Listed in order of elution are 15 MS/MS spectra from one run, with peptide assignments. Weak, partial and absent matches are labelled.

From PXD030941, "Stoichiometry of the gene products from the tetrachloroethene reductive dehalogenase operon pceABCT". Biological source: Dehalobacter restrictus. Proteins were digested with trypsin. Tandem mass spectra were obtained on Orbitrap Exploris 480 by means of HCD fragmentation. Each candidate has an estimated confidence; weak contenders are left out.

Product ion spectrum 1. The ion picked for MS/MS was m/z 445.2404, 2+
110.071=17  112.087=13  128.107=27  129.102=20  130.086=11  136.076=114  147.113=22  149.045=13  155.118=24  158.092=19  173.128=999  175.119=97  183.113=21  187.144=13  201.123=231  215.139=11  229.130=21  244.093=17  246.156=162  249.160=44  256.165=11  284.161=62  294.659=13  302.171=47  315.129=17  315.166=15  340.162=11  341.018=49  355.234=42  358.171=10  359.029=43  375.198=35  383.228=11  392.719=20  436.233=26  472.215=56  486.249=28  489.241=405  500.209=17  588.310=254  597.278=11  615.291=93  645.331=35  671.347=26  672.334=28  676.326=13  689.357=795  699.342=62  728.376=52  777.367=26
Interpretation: SLTVNEAR
How sure: very strong, 99%
Also possible: none
PTMs: none | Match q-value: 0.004 | From protein: RNA-binding protein (GQ588_03120, A0A857DFX5) | Species: Dehalobacter restrictus | Measured neutral mass: 888.466 Da
Marked peaks: 173.128 is a2, 689.357 is y6, 489.241 is y4, 588.310 is y5, 201.123 is b2, 246.156 is y2, 175.119 is y1, 284.161 is b3-H2O, 472.215 is y4-NH3, 302.171 is b3, 375.198 is y3, 672.334 is y6-NH3, 436.233 is prec-H2O(2+), 671.347 is y6-H2O, 183.113 is b2-H2O, 229.130 is y2-NH3, 392.719 is y7-H2O(2+), 158.092 is y1-NH3, 244.093 is internal-NE, 315.129 is internal-NEA, 315.166 is internal-TVN, 294.659 is y5(2+), 187.144 is internal-LT-CO, 112.087 is immonium R-NH3, 215.139 is internal-LT, 383.228 is b4-H2O, 358.171 is y3-NH3

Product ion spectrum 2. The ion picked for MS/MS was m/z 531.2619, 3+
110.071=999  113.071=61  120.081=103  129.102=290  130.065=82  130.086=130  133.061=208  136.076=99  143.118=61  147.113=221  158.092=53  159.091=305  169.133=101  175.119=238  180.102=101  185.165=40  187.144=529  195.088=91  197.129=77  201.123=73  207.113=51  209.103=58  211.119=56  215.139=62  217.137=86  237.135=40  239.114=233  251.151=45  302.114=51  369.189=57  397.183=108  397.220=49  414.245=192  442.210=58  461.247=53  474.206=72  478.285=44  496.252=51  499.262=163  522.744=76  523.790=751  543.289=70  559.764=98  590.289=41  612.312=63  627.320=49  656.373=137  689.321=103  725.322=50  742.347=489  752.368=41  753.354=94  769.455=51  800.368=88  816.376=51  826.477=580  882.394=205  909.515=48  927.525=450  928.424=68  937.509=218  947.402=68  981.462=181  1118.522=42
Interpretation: TISTAHVEYETANR
How sure: very strong, 99%
Also possible: none
PTMs: none | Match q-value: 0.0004 | From protein: Elongation factor Tu (tuf, A0A857DGL7) | Species: Dehalobacter restrictus | Measured neutral mass: 1590.764 Da | Peptide ends: one end was not made by the enzyme
Marked peaks: 110.071 is immonium H, 187.144 is a2, 175.119 is y1, 882.394 is y7, 981.462 is y8, 397.183 is internal-STAH, 689.321 is y12(2+), 136.076 is immonium Y, 559.764 is y9(2+), 753.354 is y6, 197.129 is b2-H2O, 215.139 is b2, 158.092 is y1-NH3, 461.247 is y4, 1118.522 is y9, 590.289 is y5

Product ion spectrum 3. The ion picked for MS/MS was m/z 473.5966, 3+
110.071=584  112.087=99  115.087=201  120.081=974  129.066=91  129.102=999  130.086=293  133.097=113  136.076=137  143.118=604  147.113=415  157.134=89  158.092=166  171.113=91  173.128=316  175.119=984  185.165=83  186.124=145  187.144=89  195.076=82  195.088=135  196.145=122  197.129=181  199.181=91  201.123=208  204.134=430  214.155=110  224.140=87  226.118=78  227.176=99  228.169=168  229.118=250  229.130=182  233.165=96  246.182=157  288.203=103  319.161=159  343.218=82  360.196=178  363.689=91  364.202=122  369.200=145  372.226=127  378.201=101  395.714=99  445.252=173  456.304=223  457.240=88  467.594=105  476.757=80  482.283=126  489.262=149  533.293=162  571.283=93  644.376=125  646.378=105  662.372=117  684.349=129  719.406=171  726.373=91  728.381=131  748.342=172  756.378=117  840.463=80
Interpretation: QLVTHGHITIN[Deamidated]GK
How sure: very strong, 99%
Also possible: none
PTMs: deamidation on N11 | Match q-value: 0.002 | From protein: Small ribosomal subunit protein uS4 (rpsD, A0A857DGL1) | Species: Dehalobacter restrictus | Measured neutral mass: 1417.768 Da
Marked peaks: 129.102 is y1-H2O, 110.071 is immonium H, 204.134 is y2, 147.113 is y1, 130.086 is y1-NH3, 360.196 is y10(3+), 533.293 is y5, 319.161 is y3, 489.262 is y9(2+), 186.124 is y2-H2O, 756.378 is b7-NH3, 214.155 is a2, 646.378 is y6, 467.594 is prec-H2O(3+), 378.201 is b7-H2O(2+), 224.140 is b2-H2O, 840.463 is y8

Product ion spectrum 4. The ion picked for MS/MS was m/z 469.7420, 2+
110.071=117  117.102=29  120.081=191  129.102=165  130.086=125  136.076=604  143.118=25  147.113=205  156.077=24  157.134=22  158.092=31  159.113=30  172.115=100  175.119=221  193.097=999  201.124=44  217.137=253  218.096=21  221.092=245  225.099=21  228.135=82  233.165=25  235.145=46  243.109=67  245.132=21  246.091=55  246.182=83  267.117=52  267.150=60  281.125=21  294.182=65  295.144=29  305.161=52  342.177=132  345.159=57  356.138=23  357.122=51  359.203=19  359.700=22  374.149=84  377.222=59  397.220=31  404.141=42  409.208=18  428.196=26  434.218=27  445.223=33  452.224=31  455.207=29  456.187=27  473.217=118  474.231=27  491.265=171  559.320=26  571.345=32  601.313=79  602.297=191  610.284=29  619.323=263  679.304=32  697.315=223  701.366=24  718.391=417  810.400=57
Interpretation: GYVQNMVK
How sure: very strong, 99%
Also possible: none
PTMs: none | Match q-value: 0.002 | Measured neutral mass: 937.469 Da | Peptide ends: one end was not made by the enzyme
Marked peaks: 193.097 is a2, 136.076 is immonium Y, 718.391 is y6, 619.323 is y5, 221.092 is b2, 147.113 is y1, 602.297 is y5-NH3, 491.265 is y4, 129.102 is y1-H2O, 342.177 is internal-VQN, 130.086 is y1-NH3, 473.217 is internal-VQNM, 374.149 is internal-QNM, 246.182 is y2, 228.135 is internal-VQ, 243.109 is internal-QN, 377.222 is y3, 345.159 is internal-NMV, 246.091 is internal-NM, 701.366 is y6-NH3, 359.700 is y6(2+), 218.096 is internal-NM-CO

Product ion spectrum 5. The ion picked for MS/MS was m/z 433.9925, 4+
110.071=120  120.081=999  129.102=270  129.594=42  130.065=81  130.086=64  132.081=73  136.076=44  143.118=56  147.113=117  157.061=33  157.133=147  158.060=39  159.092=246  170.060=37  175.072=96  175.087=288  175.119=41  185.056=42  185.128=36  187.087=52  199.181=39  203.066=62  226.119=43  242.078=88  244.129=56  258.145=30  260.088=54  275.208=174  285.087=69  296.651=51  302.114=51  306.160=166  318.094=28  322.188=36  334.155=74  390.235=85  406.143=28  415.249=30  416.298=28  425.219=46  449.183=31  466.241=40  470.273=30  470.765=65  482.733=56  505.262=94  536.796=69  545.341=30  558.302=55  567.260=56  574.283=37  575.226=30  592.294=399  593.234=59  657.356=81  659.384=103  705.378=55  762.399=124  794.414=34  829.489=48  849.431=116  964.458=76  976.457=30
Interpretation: NSQHPVIQGINELRK
How sure: strong, 90%
Also possible: none
PTMs: none | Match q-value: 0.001 | From protein: Chaperone protein HtpG (htpG, A0A857DKR0) | Species: Dehalobacter restrictus | Measured neutral mass: 1731.941 Da | Peptide ends: one end was not made by the enzyme
Marked peaks: 129.102 is y1-H2O, 110.071 is immonium H, 147.113 is y1, 659.384 is y5, 470.765 is y8-NH3(2+), 130.086 is y1-NH3, 829.489 is y7, 185.056 is b2-NH3, 470.273 is y8-H2O(2+), 415.249 is y7(2+), 545.341 is y4, 416.298 is y3

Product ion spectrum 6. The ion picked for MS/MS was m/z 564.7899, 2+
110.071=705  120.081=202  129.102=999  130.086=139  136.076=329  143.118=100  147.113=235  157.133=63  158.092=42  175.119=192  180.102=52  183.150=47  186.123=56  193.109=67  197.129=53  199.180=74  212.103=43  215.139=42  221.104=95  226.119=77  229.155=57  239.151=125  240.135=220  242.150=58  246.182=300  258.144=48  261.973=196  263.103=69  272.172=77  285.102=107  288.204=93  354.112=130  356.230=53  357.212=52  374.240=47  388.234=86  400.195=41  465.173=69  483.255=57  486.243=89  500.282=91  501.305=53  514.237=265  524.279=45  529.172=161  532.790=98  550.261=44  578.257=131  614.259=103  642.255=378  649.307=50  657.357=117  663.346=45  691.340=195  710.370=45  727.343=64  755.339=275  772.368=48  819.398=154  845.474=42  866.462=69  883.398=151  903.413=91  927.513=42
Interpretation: HM[Oxidation]EDLLQKV
How sure: very strong, 99%
Also possible: none
PTMs: oxidation on M2 | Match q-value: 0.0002 | From protein: Aspartyl beta-hydroxylase (GQ588_10095, A0A857DKI9) | Species: Dehalobacter restrictus | Measured neutral mass: 1127.565 Da | Peptide ends: one end was not made by the enzyme
Marked peaks: 110.071 is immonium H, 642.255 is b5, 246.182 is y2, 755.339 is b6, 691.340 is b6-CH4SO, 529.172 is b4, 819.398 is b7-CH4SO, 883.398 is b7, 578.257 is b5-CH4SO, 285.102 is b2, 614.259 is a5, 532.790 is prec-CH4SO(2+), 221.104 is b2-CH4SO, 465.173 is b4-CH4SO, 727.343 is a6, 229.155 is y2-NH3, 356.230 is y3-H2O, 357.212 is y3-NH3, 374.240 is y3, 927.513 is y8-CH4SO

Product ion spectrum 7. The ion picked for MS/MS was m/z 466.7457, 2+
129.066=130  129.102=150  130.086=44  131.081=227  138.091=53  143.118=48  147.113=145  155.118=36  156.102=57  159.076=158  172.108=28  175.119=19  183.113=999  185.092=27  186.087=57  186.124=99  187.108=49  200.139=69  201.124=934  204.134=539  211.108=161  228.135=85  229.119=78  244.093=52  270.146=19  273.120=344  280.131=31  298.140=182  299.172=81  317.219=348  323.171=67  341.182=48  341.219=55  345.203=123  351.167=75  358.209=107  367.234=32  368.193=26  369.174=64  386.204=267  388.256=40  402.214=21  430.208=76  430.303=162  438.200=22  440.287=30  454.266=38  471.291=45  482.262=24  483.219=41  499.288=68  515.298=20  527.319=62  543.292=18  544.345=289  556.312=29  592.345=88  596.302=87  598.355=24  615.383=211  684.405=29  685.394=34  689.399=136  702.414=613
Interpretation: GADPGFGAIK
How sure: moderate, 75%
Also possible: none
Measured neutral mass: 931.477 Da
Marked peaks: 129.102 is y1-H2O, 147.113 is y1, 689.399 is y7, 129.066 is b2, 345.203 is y7(2+), 592.345 is y6, 244.093 is b3, 130.086 is y1-NH3, 388.256 is y4

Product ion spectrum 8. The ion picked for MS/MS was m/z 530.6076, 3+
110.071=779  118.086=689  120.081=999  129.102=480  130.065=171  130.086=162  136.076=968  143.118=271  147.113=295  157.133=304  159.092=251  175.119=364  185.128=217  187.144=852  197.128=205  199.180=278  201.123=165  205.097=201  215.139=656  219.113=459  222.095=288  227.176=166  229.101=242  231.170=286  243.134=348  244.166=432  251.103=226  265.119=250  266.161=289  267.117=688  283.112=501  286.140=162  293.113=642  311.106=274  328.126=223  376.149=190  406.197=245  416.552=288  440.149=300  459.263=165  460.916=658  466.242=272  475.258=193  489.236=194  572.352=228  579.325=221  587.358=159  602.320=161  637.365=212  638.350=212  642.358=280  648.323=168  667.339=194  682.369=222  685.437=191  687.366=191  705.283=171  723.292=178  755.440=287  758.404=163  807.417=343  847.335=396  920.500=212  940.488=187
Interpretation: M[Oxidation]YELLAEHKPMIV
How sure: moderate, 65%
Also possible: none
Measured neutral mass: 1588.801 Da
Marked peaks: 136.076 is immonium Y, 110.071 is immonium H, 118.086 is y1, 283.112 is a2, 440.149 is b3, 231.170 is y2, 311.106 is b2, 489.236 is b4-CH4SO, 376.149 is b3-CH4SO, 459.263 is y4, 602.320 is b5-CH4SO, 587.358 is y5

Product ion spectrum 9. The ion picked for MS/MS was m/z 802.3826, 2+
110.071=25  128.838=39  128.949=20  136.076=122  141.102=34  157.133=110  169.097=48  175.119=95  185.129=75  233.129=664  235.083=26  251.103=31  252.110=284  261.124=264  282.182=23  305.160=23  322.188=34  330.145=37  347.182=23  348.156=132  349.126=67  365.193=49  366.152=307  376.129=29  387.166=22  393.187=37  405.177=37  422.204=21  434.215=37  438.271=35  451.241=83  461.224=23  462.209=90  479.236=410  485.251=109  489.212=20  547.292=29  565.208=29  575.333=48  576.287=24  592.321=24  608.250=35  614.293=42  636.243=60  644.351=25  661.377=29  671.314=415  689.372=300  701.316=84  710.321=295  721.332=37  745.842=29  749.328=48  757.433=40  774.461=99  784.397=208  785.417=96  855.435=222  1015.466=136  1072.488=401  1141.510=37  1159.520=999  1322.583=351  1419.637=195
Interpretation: IAPYSGC[Carbamidomethyl]AIGEYFR
How sure: very strong, 99%
Also possible: none
PTMs: carbamidomethylation on C7 | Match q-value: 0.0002 | From protein: ATP synthase subunit alpha (atpA, A0A857DK31) | Species: Dehalobacter restrictus | Measured neutral mass: 1602.751 Da | Peptide ends: one end was not made by the enzyme
Marked peaks: 1159.520 is y10, 233.129 is internal-PY-CO, 671.314 is y5, 1072.488 is y9, 1322.583 is y11, 710.321 is y12(2+), 261.124 is internal-PY, 855.435 is y7, 784.397 is y6, 1419.637 is y12, 1015.466 is y8, 348.156 is internal-PYS, 136.076 is immonium Y, 157.133 is a2, 485.251 is y3, 175.119 is y1, 701.316 is y12-H2O(2+), 185.129 is b2, 636.243 is internal-PYSGC[Carbamidomethyl]A, 169.097 is internal-AP, 749.328 is b7, 614.293 is y4, 405.177 is internal-PYSG, 1141.510 is y10-H2O, 330.145 is internal-PYS-H2O, 721.332 is a7, 322.188 is y2, 141.102 is internal-AP-CO, 251.103 is internal-YS, 745.842 is y13(2+), 376.129 is internal-SGC[Carbamidomethyl]A, 565.208 is internal-PYSGC[Carbamidomethyl], 305.160 is y2-NH3, 282.182 is b3

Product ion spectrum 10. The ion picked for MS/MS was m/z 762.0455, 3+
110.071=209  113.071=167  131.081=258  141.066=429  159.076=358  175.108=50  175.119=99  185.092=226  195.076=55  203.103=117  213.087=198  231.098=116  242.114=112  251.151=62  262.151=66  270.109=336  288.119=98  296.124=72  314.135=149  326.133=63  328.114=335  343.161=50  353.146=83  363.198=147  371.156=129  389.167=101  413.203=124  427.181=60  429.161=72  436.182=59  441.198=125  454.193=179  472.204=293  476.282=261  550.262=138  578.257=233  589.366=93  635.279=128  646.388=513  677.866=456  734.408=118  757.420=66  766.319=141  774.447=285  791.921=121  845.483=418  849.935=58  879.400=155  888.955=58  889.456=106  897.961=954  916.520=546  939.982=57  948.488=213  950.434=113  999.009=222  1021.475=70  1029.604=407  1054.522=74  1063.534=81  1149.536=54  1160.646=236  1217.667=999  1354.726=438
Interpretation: GTETTPDDIHGMLAAQGILTSR
How sure: very strong, 99%
Also possible: none
PTMs: none | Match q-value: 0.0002 | From protein: Pyruvate, phosphate dikinase (GQ588_03370, A0A857DGC1) | Species: Dehalobacter restrictus | Measured neutral mass: 2283.115 Da | Peptide ends: one end was not made by the enzyme
Marked peaks: 1217.667 is y12, 897.961 is y17(2+), 916.520 is y9, 646.388 is y6, 677.866 is y13(2+), 1354.726 is y13, 141.066 is b2-H2O, 845.483 is y8, 1029.604 is y10, 159.076 is b2, 270.109 is b3-H2O, 328.114 is internal-PDD, 472.204 is b5-H2O, 774.447 is y7, 476.282 is y4, 131.081 is a2, 1160.646 is y11, 578.257 is internal-PDDIH, 185.092 is internal-PD-CO, 999.009 is y19(2+), 948.488 is y18(2+), 110.071 is immonium H, 213.087 is internal-PD, 314.135 is internal-TPD, 363.198 is y3, 371.156 is b4-H2O, 635.279 is internal-PDDIHG, 441.198 is internal-PDDI, 791.921 is y15(2+), 734.408 is y14(2+), 203.103 is internal-TT, 231.098 is internal-TE, 889.456 is y17-NH3(2+), 389.167 is b4, 175.119 is y1, 288.119 is b3, 589.366 is y5, 1063.534 is y20(2+), 1054.522 is y20-H2O(2+), 296.124 is internal-TPD-H2O, 429.161 is internal-TPDD, 262.151 is y2, 757.420 is y7-NH3, 251.151 is internal-IH, 888.955 is y17-H2O(2+), 175.108 is internal-TT-CO

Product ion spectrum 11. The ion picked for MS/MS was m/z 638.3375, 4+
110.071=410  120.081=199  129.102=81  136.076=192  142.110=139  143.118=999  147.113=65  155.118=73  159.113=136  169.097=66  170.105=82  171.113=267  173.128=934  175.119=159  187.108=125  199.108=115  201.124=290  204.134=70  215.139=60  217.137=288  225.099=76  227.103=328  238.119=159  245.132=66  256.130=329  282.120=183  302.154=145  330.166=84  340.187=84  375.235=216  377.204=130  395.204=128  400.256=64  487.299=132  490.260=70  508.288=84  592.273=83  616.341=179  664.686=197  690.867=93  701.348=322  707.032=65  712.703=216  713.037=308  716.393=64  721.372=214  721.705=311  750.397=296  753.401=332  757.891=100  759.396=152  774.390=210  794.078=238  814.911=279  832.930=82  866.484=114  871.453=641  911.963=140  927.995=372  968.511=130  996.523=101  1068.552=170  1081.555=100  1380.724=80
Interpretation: VSSIPEISAFHSDAQLIHEAAIGR picked at isotope +2
How sure: very strong, 99%
Also possible: none
PTMs: none | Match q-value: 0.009 | From protein: ABC transporter permease (GQ588_05130, A0A857DHV1) | Species: Dehalobacter restrictus | Measured neutral mass: 2549.321 Da (M+2 peak)
Marked peaks: 110.071 is immonium H, 753.401 is y7, 256.130 is b3-H2O, 721.705 is y20(3+) iso1, 750.397 is y14-H2O(2+), 721.372 is y20(3+), 120.081 is immonium F, 616.341 is y6, 175.119 is y1, 759.396 is y14(2+), 911.963 is y17(2+), 159.113 is a2, 487.299 is y5, 377.204 is y7(2+), 968.511 is y18(2+), 187.108 is b2, 866.484 is y8, 1081.555 is y20(2+), 690.867 is y13(2+), 340.187 is internal-IPE, 330.166 is internal-EIS, 832.930 is y15(2+), 1380.724 is y13, 169.097 is b2-H2O

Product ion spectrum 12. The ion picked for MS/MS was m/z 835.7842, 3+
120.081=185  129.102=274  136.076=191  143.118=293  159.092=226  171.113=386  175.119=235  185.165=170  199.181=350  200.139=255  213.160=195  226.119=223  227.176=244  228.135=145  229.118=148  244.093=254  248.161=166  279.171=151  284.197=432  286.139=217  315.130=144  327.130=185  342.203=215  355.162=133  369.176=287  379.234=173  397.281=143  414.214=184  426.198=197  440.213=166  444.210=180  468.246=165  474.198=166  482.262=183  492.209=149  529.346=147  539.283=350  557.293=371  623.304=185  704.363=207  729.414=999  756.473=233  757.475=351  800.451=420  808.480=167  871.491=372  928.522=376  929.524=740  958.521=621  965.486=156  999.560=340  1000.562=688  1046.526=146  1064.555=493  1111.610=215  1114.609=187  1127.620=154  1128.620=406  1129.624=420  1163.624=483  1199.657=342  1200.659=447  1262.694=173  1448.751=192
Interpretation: AVLLMAGDHGVVVEGVSAAPQE[Methyl]ITK
How sure: strong, 85%
Also possible: none
PTMs: methylation on E22 | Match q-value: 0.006 | From protein: Nicotinate-nucleotide--dimethylbenzimidazole phosphoribosyltransferase (cobT, A0A857DIK5) | Species: Dehalobacter restrictus | Measured neutral mass: 2504.331 Da
Marked peaks: 729.414 is y6, 958.521 is y9, 1064.555 is b11, 1163.624 is b12, 284.197 is b3, 800.451 is y7, 171.113 is b2, 871.491 is y8, 143.118 is a2, 369.176 is internal-PQE[Methyl], 129.102 is y1-H2O, 244.093 is internal-AGD, 286.139 is internal-VEG, 1448.751 is b15, 1114.609 is y11, 482.262 is internal-PQE[Methyl]I, 1262.694 is b13, 248.161 is y2, 440.213 is internal-APQE[Methyl], 965.486 is b10, 397.281 is b4

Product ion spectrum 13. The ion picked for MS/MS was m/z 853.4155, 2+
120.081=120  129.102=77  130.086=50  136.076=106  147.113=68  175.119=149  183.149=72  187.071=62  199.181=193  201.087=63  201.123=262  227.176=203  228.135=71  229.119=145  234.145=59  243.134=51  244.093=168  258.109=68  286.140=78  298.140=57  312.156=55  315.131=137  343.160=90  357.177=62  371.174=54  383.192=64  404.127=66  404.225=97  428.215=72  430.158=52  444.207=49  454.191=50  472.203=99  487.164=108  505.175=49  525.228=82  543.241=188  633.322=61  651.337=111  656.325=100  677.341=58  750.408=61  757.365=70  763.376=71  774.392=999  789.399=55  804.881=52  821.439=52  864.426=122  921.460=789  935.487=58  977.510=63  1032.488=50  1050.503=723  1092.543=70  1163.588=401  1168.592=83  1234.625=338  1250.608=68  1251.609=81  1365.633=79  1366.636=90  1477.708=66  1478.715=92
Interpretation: DLGGEALEFPC[Carbamidomethyl]IQTR
How sure: very strong, 99%
Also possible: none
PTMs: carbamidomethylation on C11 | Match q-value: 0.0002 | From protein: uroporphyrinogen-III C-methyltransferase (cobA, A0A857DLD4) | Species: Dehalobacter restrictus | Measured neutral mass: 1704.816 Da
Marked peaks: 774.392 is y6, 921.460 is y7, 1050.503 is y8, 1163.588 is y9, 1234.625 is y10, 201.123 is a2, 543.241 is b6, 244.093 is internal-GGE, 175.119 is y1, 229.119 is b2, 315.131 is internal-GGEA, 120.081 is immonium F, 656.325 is b7, 472.203 is b5, 404.225 is y3, 1478.715 is y13 iso1, 343.160 is b4, 525.228 is b6-H2O, 286.140 is b3, 228.135 is internal-LGG, 757.365 is y6-NH3, 258.109 is internal-GEA, 1477.708 is y13, 201.087 is internal-EA, 357.177 is internal-LGGE, 187.071 is internal-GE, 677.341 is y5, 371.174 is internal-PC[Carbamidomethyl]I, 243.134 is internal-LE, 1032.488 is y8-H2O, 454.191 is b5-H2O, 444.207 is a5

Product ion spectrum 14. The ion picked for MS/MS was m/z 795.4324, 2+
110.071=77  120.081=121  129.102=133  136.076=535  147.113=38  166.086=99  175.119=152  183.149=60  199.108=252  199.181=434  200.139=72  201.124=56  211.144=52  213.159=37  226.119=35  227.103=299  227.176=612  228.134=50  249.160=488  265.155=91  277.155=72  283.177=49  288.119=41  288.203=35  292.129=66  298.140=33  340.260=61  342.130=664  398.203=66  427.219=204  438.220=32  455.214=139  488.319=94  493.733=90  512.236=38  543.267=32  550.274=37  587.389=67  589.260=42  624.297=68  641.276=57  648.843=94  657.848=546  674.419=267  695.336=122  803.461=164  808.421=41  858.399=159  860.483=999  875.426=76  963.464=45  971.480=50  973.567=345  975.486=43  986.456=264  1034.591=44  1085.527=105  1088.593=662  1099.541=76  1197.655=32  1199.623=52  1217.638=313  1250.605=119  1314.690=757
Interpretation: LILPGKDPEAYQVF
How sure: weak, 45%
Also possible: none
Measured neutral mass: 1588.850 Da
Marked peaks: 227.176 is b2, 136.076 is immonium Y, 199.181 is a2, 120.081 is immonium F, 1250.605 is y11, 166.086 is y1, 265.155 is y2, 340.260 is b3, 1034.591 is b10, 1197.655 is b11

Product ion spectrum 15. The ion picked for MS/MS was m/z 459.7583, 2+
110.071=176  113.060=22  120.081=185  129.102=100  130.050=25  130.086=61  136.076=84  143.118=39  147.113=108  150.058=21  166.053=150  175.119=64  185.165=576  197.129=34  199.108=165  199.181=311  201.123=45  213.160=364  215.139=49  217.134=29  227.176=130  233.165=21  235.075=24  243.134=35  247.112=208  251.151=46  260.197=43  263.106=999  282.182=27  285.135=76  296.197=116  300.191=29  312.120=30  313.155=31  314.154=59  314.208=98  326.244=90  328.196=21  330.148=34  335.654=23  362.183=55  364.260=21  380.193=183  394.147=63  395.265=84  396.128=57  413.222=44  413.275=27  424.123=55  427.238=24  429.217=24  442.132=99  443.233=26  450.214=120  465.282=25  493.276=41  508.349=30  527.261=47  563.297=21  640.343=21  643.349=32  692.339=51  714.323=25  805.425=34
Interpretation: IIEIHFF
How sure: moderate, 75%
Also possible: none
Measured neutral mass: 917.502 Da
Marked peaks: 199.181 is a2, 120.081 is immonium F, 110.071 is immonium H, 227.176 is b2, 450.214 is y3, 692.339 is y5, 805.425 is y6, 313.155 is y2, 563.297 is y4